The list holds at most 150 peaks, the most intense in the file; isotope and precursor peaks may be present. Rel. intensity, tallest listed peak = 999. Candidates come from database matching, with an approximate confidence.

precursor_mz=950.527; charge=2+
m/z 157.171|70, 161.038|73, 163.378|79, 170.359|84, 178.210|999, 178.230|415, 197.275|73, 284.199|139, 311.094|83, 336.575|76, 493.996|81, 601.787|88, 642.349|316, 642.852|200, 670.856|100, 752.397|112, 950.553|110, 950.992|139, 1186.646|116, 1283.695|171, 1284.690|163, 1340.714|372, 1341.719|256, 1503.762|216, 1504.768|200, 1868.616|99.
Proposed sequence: GILLYGPPGC[+57.0215]GK[+114.0429]TLLAR
Match confidence: probable
Modifications: carbamidomethylation on C10 and a diglycine remnant of ubiquitin on K12
Formula: C85H142N24O23S
Theoretical neutral mass: 1899.0400 Da
Explained intensity: 49%
Protein: Vesicle-fusing ATPase (NSF, P46459)
Species: Homo sapiens
Neutral mass: 1899.039 Da
Order not fixed by the main ion series: G1-L3, P8-R17
Peak assignments:
y_12	1340.71
y_11^2+	642.35
y_12 iso1	1341.72
y_13	1503.76
y_11^2+ iso1	642.85
y_13 iso1	1504.77
y_11	1283.70
y_11 iso1	1284.69
b_3	284.20
y_10	1186.65
y_13^2+	752.40
y_12^2+	670.86

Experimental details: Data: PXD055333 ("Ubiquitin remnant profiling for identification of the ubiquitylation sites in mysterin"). The sample material stems from Homo sapiens. Conditions of this sample: strain: HEK293T; material: cells; genotype: mysterin wild type overexpression; extract: K-ε-GG ubiquitin remnant peptide enrichment. Digested with trypsin. MS2 spectra: HCD, acquired on Orbitrap Fusion Lumos.